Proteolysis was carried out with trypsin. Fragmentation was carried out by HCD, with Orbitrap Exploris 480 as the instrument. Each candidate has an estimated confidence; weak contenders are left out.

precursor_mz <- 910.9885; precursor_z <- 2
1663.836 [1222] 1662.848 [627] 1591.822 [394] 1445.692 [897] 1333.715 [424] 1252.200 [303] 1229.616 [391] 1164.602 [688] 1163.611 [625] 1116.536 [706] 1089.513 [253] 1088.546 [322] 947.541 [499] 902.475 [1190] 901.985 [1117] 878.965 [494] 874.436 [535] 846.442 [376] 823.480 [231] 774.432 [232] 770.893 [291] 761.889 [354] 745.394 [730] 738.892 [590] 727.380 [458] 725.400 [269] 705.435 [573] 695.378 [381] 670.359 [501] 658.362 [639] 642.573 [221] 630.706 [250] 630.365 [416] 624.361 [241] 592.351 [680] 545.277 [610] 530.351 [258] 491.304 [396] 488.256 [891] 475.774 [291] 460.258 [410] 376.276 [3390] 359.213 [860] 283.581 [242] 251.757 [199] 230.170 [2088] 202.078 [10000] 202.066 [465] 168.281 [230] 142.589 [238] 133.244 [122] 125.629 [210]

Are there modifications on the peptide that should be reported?
Yes: a TMT 6/10/11-plex tag on the N-terminus and a TMT 6/10/11-plex tag on K12.

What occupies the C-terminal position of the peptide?
Lysine (K).

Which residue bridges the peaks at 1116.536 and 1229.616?
Gap of 113.080 observed, consistent with residue mass 113.084 for leucine or isoleucine (L/I).

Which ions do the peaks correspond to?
{"tag ion": 230.170, "b1": 359.213, "y1": 376.276, "a2": 460.258, "b2": 488.256, "y2": 491.304, "b3": 545.277, "y3": 592.351, "a4": 630.365, "b4": 658.362, "y4": 705.435, "b5-H2O": 727.380, "b5": 745.394, "a6": 846.442, "b6": 874.436, "precursor-H2O²⁺": 901.985, "precursor-NH3²⁺": 902.475, "y6": 947.541, "a8": 1088.546, "b8": 1116.536, "y8": 1163.611, "b9": 1229.616, "y10": 1333.715, "b11": 1445.692}

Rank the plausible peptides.
[TMT6plex]-EEGLSENQLTDK[TMT6plex] (confidence 99%)

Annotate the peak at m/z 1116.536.
Peak at m/z 1116.536, assigned b8: the first 8 residues (EEGLSENQ), charge 1+.

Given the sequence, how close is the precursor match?
The calculated m/z comes out at 910.9857, for an error of +3.0 ppm.

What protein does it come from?
DUF349 domain-containing protein (EG352_19055, A0AAD1DWN7, Chryseobacterium indologenes), residues 525 to 536; the same sequence is also encoded elsewhere (other genes: 4).

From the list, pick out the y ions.
y1, y2, y3, y4, y6, y8 and y10.